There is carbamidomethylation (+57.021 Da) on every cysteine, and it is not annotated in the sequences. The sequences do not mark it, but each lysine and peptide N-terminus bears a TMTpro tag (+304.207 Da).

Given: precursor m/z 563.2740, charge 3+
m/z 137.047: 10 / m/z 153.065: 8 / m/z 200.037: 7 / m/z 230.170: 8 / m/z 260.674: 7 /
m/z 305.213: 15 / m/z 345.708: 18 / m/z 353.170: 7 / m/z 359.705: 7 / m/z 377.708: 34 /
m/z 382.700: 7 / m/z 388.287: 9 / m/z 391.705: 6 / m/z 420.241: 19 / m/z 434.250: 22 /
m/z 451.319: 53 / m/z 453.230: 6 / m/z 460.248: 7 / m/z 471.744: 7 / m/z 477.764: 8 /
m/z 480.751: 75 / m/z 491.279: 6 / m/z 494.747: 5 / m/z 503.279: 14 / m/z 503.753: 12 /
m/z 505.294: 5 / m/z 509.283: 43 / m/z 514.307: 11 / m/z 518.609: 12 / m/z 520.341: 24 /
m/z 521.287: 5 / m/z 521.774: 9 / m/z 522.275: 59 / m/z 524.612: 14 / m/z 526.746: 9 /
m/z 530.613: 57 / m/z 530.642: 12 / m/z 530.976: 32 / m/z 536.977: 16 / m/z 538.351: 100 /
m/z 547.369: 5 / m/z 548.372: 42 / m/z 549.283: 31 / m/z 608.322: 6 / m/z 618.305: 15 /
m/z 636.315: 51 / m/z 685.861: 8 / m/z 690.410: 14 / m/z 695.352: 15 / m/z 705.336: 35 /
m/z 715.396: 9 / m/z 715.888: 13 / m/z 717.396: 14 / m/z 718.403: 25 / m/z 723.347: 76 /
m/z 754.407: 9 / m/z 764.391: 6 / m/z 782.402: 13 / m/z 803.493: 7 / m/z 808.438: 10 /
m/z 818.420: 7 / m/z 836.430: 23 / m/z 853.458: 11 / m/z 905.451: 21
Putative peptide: DESSLS(ph)M(ox)SK 95%
Formula: C54[13C]14H117N12[15N]4O28PS
Bonds covered: 7 of 8
Protein match: Oxysterol-binding protein-related protein 8 (OSBPL8, Q9BZF1)
Annotation: y1 at 451.32, y2 at 538.35, b1 at 420.24, b2 at 549.28, b3 at 636.32, b4 at 723.35, b5 at 836.43, y2-H2O at 520.34, y2-H2O 2+ at 260.67, y4-H3PO4 at 754.41, y4-H3PO4 2+ at 377.71, y5-H3PO4 2+ at 434.25, y6-H3PO4 2+ at 477.76, b3-H2O at 618.31, b4-H2O at 705.34, b5-H2O at 818.42, b6-H3PO4 at 905.45, a2 at 521.29, a3 at 608.32, a4 at 695.35, a5 at 808.44, prec-H3PO4 3+ at 530.61, intact tag at 305.21

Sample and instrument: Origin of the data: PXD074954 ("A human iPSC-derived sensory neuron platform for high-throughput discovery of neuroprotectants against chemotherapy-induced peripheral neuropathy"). Sample from Homo sapiens. Conditions of this sample: run type: fraction series; extract: Fe-NTA phosphopeptide enrichment; fraction: 23. The digest was prepared with trypsin. Mass spectrometer Orbitrap Ascend, fragmentation HCD.